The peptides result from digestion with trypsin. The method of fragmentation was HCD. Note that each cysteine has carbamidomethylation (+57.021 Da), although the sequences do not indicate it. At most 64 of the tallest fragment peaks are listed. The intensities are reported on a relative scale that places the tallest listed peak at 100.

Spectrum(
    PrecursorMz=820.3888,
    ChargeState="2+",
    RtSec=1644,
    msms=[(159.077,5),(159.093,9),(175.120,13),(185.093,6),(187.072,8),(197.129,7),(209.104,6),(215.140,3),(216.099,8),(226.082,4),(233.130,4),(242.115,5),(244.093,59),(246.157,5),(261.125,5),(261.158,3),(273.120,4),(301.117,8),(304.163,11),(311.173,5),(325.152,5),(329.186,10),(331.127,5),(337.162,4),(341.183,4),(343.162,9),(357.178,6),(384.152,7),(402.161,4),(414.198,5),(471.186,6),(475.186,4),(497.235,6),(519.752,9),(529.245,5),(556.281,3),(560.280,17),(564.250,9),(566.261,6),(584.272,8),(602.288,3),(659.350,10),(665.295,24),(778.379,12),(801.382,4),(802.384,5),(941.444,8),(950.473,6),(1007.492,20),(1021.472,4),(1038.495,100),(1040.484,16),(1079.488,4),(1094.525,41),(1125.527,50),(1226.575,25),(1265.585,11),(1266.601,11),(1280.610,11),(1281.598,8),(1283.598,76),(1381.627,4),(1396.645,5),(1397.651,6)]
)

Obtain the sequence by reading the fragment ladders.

The precursor ion at m/z 820.3888 carries charge 2+, so its neutral mass is 1638.763 Da.

Reading from the C-terminal end, the y series starts at water plus a proton (19.018):
y1 175.120: +156.102 = R
y2 304.163: +129.043 = E
y4 564.250: +260.087 = a gap that may be E + M (this step gives no order)
y5 665.295: +101.045 = T
y6 778.379: +113.084 = L/I
y7 941.444: +163.065 = Y
y8 1038.495: +97.051 = P
y9 1125.527: +87.032 = S
y10 1226.575: +101.048 = T
y11 1283.598: +57.023 = G
MH+ - last y ion: 356.17 = an unresolved gap

b ions, from the N-terminus, starting at a proton (1.007):
b? 244.093: +243.086 = a gap that may be D + Q, or E + N, or G + W (this step gives no order)
b? 357.178: +113.085 = L/I
b? 414.198: +57.020 = G

Reading, N- to C-terminus: [gap 243.086]LGTSPYLT[gap 260.087]ER (unresolved stretches are given as masses). L stands for leucine or isoleucine, which have the same mass.

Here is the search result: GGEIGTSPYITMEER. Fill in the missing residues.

- GGE: calculated 243.086, observed 243.086
- ME: calculated 260.083, observed 260.087
The peptide's calculated mass is 1638.756 Da.

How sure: 0.99
Annotated peaks: {"1038.50": "y8", "1283.60": "y11", "244.09": "b3", "1125.53": "y9", "1226.58": "y10", "665.30": "y5", "175.12": "y1", "778.38": "y6", "304.16": "y2", "1265.59": "y11-H2O", "564.25": "y4", "343.16": "int. GTSP", "519.75": "y8²⁺", "187.07": "int. GE", "941.44": "y7", "584.27": "b7-H2O", "216.10": "a3", "197.13": "int. IT-H2O", "357.18": "b4", "497.24": "b6-H2O", "185.09": "int. SP", "159.08": "int. GT", "261.13": "int. PY", "414.20": "b5", "226.08": "b3-H2O", "233.13": "int. PY-CO", "1021.47": "y8-NH3", "215.14": "int. IT"}